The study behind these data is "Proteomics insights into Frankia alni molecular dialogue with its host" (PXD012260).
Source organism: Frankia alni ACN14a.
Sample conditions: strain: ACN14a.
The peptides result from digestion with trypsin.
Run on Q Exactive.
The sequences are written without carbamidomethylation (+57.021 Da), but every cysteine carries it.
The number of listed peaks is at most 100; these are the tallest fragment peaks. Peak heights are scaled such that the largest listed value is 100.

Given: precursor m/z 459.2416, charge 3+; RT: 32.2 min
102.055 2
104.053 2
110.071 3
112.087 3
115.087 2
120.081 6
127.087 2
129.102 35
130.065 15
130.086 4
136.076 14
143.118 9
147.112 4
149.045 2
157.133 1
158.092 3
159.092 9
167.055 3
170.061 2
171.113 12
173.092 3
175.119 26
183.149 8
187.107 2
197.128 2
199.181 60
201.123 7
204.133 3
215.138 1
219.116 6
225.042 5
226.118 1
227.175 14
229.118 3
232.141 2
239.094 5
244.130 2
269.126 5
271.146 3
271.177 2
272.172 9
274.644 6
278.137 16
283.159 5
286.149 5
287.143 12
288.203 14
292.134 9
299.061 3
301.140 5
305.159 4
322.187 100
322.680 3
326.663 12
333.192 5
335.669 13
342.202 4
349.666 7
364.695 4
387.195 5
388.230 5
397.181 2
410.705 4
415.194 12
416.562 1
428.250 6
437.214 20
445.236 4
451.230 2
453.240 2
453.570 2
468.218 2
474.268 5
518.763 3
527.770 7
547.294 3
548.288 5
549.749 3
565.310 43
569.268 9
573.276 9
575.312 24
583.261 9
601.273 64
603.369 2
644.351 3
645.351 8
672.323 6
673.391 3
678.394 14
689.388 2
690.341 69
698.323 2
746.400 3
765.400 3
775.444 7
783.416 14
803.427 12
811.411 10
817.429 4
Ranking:
1. EREWPIKDFR 99%
Modified residues: none | Precursor mass error: -1.1 ppm | Intensity explained: 46% | From protein: Phosphoserine phosphatase (serB, Q0RS21) | Residues: 226-235 | Species: Frankia alni
Labelled peaks: a1 102.055; R-NH3 immonium 112.087; F immonium 120.081; y1-NH3 158.092; W immonium 159.092; y1 175.119; int KD 244.130; b2-NH3 269.126; y4-NH3²⁺ 274.644; y4²⁺ 283.159; b2 286.149; b4-H2O²⁺ 292.134; b4²⁺ 301.140; y2-NH3 305.159; y2 322.187; b5²⁺ 349.666; a3 387.195; y6²⁺ 388.230; b3-H2O 397.181; b3 415.194; y3 437.214; precursor-H2O³⁺ 453.240; precursor-NH3³⁺ 453.570; b8-H2O²⁺ 518.763; b8²⁺ 527.770; y4-H2O 547.294; y4-NH3 548.288; y4 565.310; a4 573.276; b4-H2O 583.261; b4 601.273; y5 678.394; b5 698.323; y6 775.444; a6 783.416; b6 811.411